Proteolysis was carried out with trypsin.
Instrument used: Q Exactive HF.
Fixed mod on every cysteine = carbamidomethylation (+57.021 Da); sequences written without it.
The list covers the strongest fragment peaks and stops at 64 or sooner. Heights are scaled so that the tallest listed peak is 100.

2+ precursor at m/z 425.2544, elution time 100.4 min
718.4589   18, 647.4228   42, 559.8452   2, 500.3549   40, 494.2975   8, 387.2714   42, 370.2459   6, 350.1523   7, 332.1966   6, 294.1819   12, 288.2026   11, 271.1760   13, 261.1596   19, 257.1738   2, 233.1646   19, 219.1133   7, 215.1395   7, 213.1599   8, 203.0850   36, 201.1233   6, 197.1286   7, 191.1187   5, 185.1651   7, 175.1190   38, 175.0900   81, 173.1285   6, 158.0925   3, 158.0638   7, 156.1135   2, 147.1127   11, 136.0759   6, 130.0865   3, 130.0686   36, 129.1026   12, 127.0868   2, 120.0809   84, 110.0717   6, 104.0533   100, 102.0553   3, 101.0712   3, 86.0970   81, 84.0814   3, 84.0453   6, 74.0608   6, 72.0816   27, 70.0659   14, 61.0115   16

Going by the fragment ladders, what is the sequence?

Precursor m/z = 425.2544, charge = 2+, neutral mass = 848.494 Da.

y series, C-terminal residue first, counted from water plus a proton (19.018):
y1 175.1190: +156.1012 = R
y2 288.2026: +113.0836 = L/I
y3 387.2714: +99.0688 = V
y4 500.3549: +113.0835 = L/I
y5 647.4228: +147.0679 = F
y6 718.4589: +71.0361 = A
Difference between MH+ and the last y ion: 131.04 = M

b ladder, read from the N-terminal end, beginning with a proton (1.007):
b2 203.0850: +202.0777 = possibly A + M, or D + S, or T + T (order not shown)
b3 350.1523: +147.0673 = F

It matches MAFLVIR, which is 848.494 Da by calculation. The steps do not tell L from I, so the letters chosen there are not shown by the ladders.

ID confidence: very high
Peak assignments: 175.12 is y1; 288.20 is y2; 387.27 is y3; 500.35 is y4; 647.42 is y5; 718.46 is y6; 203.09 is b2; 350.15 is b3; 158.09 is y1-NH3; 271.18 is y2-NH3; 370.25 is y3-NH3; 175.09 is a2; 185.17 is int(LV-CO); 191.12 is int(AF-CO); 213.16 is int(LV); 219.11 is int(AF); 233.16 is int(FL-CO); 261.16 is int(FL); 332.20 is int(AFL); 72.08 is V immonium; 86.10 is L/I immonium; 104.05 is M immonium; 120.08 is F immonium